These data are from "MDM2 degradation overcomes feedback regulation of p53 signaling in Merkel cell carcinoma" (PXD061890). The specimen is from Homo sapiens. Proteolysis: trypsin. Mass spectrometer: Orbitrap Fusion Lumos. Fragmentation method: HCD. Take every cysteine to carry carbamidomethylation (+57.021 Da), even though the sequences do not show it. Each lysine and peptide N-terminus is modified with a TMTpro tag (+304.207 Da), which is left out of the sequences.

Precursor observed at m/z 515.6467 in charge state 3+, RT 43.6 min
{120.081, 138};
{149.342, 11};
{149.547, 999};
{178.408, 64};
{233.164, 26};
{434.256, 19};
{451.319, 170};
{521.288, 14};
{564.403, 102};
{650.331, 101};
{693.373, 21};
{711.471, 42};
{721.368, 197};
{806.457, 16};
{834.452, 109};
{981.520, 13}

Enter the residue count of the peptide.
Length: 8 residues.

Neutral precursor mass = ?
First m/z − 1.00728, then × 3: 1543.918 Da.

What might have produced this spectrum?
ESEALFLK
Confidence: very strong

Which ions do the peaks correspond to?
{"120.081": "imm. F", "434.256": "b1", "451.319": "y1", "521.288": "b2", "564.403": "y2", "650.331": "b3", "693.373": "a4", "711.471": "y3", "721.368": "b4", "806.457": "a5", "834.452": "b5", "981.520": "b6"}

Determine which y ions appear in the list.
y1, y2 and y3.